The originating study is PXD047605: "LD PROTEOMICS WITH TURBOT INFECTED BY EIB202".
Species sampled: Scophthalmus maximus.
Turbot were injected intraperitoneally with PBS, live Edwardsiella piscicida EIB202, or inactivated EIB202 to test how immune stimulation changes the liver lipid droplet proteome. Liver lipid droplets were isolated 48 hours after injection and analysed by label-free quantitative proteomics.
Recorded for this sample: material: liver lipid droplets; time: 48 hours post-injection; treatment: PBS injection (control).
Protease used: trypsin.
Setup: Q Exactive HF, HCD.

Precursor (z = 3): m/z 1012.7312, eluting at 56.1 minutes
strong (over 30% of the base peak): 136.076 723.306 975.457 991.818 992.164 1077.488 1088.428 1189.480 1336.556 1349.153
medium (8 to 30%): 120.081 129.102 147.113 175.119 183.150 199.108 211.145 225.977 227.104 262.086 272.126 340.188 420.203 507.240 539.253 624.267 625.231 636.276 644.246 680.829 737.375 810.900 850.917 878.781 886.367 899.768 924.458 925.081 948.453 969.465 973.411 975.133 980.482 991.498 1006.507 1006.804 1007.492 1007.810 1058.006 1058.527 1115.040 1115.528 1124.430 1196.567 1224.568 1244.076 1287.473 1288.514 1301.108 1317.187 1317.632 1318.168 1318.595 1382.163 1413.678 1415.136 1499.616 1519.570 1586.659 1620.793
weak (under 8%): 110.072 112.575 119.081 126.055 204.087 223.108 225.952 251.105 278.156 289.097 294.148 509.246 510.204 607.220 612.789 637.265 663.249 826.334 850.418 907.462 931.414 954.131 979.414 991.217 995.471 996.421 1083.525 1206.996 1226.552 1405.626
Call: TC(+57.02)TFDPNC(+57.02)QYYSYFTDSYSESNMR
Reliability: very strong
Modifications: carbamidomethylation on C2 and carbamidomethylation on C8
Theoretical neutral mass: 3035.1684 Da
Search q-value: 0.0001
Neutral mass: 3035.172 Da
What each peak is:
y1	175.119
y3	420.203
y4	507.240
y5	636.276
y6	723.306
y7	886.367
y8	973.411
y9	1088.428
y10	1189.480
y11	1336.556
y12	1499.616
y13	1586.659
b2	262.086
b4	510.204
b5	625.231
b9	1124.430
b10	1287.473
b5-H2O	607.220
b12-H2O	1519.570
imm(F)	120.081
imm(Y)	136.076